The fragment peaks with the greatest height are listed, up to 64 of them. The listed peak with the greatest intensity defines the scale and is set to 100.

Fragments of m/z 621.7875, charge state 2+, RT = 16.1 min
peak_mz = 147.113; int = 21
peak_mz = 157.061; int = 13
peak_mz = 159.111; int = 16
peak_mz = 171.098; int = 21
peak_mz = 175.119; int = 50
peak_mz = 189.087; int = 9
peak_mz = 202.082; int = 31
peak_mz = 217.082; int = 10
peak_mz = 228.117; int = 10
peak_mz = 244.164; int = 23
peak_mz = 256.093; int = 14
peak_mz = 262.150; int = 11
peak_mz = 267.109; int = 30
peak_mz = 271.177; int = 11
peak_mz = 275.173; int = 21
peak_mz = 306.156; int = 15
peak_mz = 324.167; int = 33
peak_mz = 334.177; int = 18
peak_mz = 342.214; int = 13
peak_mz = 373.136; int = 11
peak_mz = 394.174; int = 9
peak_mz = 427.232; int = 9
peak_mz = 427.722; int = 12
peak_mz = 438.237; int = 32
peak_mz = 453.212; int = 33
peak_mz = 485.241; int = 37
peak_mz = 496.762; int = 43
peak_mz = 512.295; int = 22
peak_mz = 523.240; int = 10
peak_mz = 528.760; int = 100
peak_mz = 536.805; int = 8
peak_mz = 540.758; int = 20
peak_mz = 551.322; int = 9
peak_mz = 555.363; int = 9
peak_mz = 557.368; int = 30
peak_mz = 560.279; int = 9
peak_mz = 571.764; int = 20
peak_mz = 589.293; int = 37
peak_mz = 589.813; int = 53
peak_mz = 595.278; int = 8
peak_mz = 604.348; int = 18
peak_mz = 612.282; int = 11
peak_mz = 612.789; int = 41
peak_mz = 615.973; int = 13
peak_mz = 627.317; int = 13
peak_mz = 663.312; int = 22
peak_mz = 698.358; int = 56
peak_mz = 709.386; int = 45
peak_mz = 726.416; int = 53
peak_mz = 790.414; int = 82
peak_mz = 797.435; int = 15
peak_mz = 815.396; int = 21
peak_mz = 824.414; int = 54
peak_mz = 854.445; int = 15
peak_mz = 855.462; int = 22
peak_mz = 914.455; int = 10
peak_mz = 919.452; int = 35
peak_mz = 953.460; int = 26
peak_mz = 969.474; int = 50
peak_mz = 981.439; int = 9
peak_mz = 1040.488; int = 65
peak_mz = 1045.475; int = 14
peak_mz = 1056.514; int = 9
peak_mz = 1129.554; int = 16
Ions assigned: 175.119 [y1], 262.150 [y2], 512.295 [y4], 627.317 [y5], 698.358 [y6], 797.435 [y7], 854.445 [y8], 427.722 [y8 2+], 969.474 [y9], 485.241 [y9 2+], 981.439 [b10], 540.758 [y10-H2O 2+], 256.093 [b3-H2O], 612.789 [p-H2O 2+], 453.212 [internal-DHLS]
Putative peptide: GSEN(deam)GVADHLSR - secure
Modified residues: deamidation on N4 | Mass error: -2.6 ppm | Bonds covered: 8 of 11 | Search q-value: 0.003 | Protein: F28H19.8 protein (F28H19.8, Q9MAR5) | Protein positions: 378-389 | Taxon: Arabidopsis thaliana | Precursor neutral mass: 1241.560 Da

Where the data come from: Organism: Arabidopsis thaliana. Experimental condition: material: cell suspension culture; extract: GSrhino affinity purification, on-bead digest. The peptides result from digestion with trypsin. Instrument for these spectra: Q Exactive.